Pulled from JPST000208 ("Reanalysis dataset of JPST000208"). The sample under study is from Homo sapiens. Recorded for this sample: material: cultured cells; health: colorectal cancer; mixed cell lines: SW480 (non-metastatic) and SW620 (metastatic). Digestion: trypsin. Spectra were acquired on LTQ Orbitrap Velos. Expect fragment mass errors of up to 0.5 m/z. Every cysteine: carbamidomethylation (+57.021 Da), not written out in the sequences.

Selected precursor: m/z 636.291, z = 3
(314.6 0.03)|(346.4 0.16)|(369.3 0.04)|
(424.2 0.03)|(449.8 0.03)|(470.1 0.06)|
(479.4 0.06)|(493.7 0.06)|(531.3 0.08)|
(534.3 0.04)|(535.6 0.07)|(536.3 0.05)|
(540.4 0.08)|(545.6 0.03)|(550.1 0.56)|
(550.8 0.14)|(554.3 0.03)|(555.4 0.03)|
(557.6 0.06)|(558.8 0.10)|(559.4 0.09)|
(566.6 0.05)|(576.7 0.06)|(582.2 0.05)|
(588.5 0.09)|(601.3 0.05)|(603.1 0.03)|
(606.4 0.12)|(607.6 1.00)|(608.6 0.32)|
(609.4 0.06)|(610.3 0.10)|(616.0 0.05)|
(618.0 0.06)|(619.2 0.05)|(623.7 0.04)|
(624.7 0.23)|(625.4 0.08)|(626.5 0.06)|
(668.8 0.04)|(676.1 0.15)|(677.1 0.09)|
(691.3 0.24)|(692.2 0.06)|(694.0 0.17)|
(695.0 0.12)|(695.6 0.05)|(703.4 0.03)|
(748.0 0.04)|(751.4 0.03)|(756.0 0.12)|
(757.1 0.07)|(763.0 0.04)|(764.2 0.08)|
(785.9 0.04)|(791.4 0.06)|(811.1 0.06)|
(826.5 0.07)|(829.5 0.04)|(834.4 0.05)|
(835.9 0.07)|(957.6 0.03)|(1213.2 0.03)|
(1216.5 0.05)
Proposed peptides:
  SGDHCHPPSIKHESYR (0.90)
Formula: C80H119N27O26S
Monoisotopic mass: 1905.8540 Da
Share of listed intensity explained: 45%
Backbone bonds with an ion: 7 of 15
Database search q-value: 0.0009
Protein: Transcription factor 20 (TCF20, Q9UGU0)
Order not shown by the fragments: S1-G2, C5-H6, P8-K11, E13-R16
Peak assignments: y5²⁺ at 346.4; y13³⁺ at 550.1; y4 at 554.3; y9²⁺ at 558.8; y14³⁺ at 588.5; y10²⁺ or y15³⁺ at 607.6; y11²⁺ or b6-H2O at 676.1; y5 at 691.3; y5 iso1 at 692.2; b6 at 694.0; y12²⁺ at 756.0; b7 at 791.4; b11 at 1216.5